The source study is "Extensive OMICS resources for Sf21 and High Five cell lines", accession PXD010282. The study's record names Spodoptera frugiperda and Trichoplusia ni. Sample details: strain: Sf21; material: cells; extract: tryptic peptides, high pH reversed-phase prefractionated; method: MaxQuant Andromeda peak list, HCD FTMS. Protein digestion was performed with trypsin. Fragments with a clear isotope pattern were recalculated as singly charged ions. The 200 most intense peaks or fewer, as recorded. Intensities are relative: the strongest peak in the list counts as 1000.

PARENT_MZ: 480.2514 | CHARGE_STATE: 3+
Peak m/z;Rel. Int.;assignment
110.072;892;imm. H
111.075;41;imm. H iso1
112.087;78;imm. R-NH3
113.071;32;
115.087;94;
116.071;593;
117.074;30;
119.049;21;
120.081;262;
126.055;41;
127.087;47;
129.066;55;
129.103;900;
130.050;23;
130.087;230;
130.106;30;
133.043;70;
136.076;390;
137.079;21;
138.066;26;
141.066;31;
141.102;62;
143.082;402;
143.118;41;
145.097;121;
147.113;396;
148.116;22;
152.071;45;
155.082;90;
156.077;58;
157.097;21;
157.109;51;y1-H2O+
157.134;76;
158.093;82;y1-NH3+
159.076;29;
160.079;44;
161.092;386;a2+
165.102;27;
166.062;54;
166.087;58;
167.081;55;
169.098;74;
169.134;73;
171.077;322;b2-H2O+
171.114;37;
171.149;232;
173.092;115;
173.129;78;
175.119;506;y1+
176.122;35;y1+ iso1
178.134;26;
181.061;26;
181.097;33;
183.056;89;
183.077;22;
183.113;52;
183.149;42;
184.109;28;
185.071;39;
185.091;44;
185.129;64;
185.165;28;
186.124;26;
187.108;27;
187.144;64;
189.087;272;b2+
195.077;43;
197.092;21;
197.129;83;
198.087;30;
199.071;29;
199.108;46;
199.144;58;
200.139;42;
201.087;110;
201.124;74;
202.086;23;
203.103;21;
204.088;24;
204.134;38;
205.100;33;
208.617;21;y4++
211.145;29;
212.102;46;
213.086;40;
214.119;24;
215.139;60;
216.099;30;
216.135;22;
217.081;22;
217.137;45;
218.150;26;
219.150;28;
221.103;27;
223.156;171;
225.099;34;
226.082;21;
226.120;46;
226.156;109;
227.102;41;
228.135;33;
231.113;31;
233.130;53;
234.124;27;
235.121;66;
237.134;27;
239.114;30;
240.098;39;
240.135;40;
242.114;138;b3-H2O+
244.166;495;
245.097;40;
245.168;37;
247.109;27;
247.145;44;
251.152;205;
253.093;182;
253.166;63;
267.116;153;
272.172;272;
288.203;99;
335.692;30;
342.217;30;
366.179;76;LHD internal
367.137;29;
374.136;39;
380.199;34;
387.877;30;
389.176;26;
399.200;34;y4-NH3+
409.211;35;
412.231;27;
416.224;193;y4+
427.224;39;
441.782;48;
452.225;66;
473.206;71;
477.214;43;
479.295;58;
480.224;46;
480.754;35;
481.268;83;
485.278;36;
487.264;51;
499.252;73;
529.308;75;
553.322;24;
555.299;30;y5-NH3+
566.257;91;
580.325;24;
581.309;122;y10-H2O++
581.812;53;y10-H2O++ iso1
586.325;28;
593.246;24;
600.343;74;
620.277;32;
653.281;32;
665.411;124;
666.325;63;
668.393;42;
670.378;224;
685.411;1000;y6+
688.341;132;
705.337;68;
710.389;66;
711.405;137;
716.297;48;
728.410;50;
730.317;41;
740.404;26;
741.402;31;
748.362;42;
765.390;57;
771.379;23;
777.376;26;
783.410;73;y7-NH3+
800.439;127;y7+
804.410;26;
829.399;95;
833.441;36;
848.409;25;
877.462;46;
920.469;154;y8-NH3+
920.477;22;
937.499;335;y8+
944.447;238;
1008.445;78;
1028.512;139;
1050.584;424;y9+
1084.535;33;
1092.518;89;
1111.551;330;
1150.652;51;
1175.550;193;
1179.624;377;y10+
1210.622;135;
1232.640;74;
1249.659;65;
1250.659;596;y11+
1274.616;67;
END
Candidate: STAELHDLRPGSR
Posterior probability: 0.99
Formula: C59H99N21O21
Calculated monoisotopic mass: 1437.7324 Da
Error: -0.0 ppm
Matched intensity: 32%
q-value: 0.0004
Order not fixed by the main ion series: S1-T2, L8-R9, P10-S12